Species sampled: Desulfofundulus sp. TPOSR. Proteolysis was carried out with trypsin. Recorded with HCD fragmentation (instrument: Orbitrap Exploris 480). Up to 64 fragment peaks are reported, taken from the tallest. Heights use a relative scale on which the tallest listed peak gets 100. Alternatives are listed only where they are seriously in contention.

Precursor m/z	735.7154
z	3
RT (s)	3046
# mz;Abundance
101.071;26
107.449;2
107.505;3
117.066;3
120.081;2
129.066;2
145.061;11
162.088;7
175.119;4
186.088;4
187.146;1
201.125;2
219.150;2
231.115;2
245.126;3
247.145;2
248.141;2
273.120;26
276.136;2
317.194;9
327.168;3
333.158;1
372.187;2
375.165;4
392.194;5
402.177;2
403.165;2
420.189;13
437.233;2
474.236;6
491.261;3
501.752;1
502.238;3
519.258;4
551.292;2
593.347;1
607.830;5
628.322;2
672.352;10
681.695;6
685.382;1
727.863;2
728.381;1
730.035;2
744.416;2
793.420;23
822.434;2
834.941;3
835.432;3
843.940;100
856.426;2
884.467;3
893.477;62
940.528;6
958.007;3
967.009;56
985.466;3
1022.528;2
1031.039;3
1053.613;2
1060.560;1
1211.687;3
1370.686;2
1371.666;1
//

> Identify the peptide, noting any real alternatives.
* SGQFVTLEELVEEVGRDAAR: 0.99

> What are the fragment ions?
101.07 is Imm-Q; 117.07 is a2; 120.08 is Imm-F; 145.06 is b2; 175.12 is y1; 186.09 is int. GQ; 201.13 is int. VT; 219.15 is int. FV-CO; 245.13 is a3; 247.15 is int. FV; 248.14 is int. QF-CO; 273.12 is b3; 276.14 is int. QF; 317.19 is y3; 333.16 is int. GQF; 392.19 is a4; 402.18 is b4-H2O; 403.17 is b4-NH3; 420.19 is b4; 437.23 is y8++; 491.26 is a5; 501.75 is y9++; 519.26 is b5; 551.29 is y10++; 607.83 is y11++; 628.32 is y6-NH3; 672.35 is y12++; 727.86 is y13-H2O++; 730.04 is precursor-NH3+++; 744.42 is y7; 793.42 is y14++; 834.94 is y15-H2O++; 835.43 is y15-NH3++; 843.94 is y15++; 856.43 is y8-NH3; 884.47 is y16-H2O++; 893.48 is y16++; 958.01 is y17-H2O++; 967.01 is y17++; 985.47 is y9-NH3; 1022.53 is y18-NH3++; 1031.04 is y18++

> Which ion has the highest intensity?
The peak at m/z 843.940 is assigned to y15++, which represents the last 15 residues (TLEELVEEVGRDAAR), charge 2+.

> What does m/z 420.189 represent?
The peak at m/z 420.189 comes from b4, that is, the first 4 residues (SGQF), charge 1+.

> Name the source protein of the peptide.
Arginine--tRNA ligase (argS, A0A1M6KBN1, Desulfofundulus thermosubterraneus), residues 391 to 410.